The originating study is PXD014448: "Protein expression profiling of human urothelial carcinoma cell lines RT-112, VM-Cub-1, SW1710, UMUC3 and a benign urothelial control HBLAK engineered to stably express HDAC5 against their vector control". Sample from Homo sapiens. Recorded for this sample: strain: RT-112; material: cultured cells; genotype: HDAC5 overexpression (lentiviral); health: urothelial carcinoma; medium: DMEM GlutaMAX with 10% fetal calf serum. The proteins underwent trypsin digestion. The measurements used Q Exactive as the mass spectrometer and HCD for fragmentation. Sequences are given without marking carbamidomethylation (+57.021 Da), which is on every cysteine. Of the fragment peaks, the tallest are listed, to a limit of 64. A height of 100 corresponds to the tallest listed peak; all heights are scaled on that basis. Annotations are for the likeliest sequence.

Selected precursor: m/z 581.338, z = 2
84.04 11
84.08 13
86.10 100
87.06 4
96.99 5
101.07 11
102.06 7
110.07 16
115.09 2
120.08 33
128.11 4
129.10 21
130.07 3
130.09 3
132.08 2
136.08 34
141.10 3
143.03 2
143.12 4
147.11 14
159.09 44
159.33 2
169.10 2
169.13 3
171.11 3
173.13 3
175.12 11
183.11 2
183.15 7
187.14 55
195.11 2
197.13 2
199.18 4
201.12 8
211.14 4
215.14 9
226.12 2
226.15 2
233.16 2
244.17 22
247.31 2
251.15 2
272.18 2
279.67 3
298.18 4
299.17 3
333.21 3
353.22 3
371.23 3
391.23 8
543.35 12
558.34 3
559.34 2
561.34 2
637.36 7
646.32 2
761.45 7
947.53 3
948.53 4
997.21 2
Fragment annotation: imm(K-NH3) 84.08, imm(L/I) 86.10, imm(F) 120.08, y1-H2O 129.10, y1-NH3 130.09, internal VA-CO 143.12, y1 147.11, imm(W) 159.09, internal VA 171.11, internal SL-CO 173.13, internal SL-H2O 183.11, a2 187.14, b2-H2O 197.13, internal SL 201.12, b2 215.14, y2-H2O 226.15, y2 244.17, internal SLVA 371.23, y3 391.23, y5 561.34, y7 761.45, y8 947.53
Match: TLWSLVAFPK (0.99)
Monoisotopic mass: 1160.6594 Da
Explained intensity: 65%
Bond coverage: 6 of 9
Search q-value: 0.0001
Protein: Cullin-5 (CUL5, Q93034)
Residues: 633-642
Organism: Homo sapiens
Measured neutral mass: 1160.661 Da
Residues whose order the peaks leave open: T1-L2, S4-L5, V6-A7